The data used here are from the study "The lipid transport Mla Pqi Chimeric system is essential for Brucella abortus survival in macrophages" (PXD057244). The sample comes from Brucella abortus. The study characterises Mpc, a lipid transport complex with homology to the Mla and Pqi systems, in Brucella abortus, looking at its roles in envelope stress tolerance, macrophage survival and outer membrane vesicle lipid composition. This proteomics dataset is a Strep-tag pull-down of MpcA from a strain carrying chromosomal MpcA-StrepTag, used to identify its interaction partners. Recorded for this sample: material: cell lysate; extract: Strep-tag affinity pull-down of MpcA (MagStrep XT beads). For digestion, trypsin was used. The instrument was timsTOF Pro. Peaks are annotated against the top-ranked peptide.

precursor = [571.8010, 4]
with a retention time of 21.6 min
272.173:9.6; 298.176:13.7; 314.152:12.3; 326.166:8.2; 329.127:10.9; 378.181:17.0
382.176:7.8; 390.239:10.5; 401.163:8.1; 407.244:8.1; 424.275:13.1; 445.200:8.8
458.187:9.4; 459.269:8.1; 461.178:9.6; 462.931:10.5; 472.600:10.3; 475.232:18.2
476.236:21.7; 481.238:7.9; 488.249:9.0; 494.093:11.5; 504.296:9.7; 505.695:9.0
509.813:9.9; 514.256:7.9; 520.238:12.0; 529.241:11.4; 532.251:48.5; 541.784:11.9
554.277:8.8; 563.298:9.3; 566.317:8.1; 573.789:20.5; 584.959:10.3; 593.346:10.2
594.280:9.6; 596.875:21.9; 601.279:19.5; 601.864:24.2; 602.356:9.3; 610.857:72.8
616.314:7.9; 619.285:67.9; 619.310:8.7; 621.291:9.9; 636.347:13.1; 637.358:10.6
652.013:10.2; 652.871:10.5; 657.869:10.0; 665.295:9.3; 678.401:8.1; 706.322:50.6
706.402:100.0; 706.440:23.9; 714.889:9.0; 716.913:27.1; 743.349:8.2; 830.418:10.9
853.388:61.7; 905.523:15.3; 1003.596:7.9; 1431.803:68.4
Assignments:
y(3) +C(cam)AK 378.181
y(4) +P 475.232
y(5) +G 532.251
y(6) +S 619.285
y(7) +S 706.322
y(8) +F 853.388
b(12)²⁺ 610.857
b(14) +PN 1431.803
b(19)³⁺ 636.347
y(6)-H2O 601.279
y(13)-NH3²⁺ 665.295
y(14)-NH3²⁺ 743.349
b(3)-H2O 298.176
b(10)-NH3²⁺ 509.813
int(PC(cam)A) 329.127
Match: TTIAKPAVRPANPNFSSGPC(cam)AK
Assignment confidence: very likely, 90%
Modified residues: carbamidomethylation on C20; Molecular formula: C99H162N30O30S; Explained intensity: 43%; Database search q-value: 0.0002; Protein's organism: Brucella abortus; Neutral mass: 2283.175 Da; Stretches of unproven order: T1-N12, P13-N14, C20-K22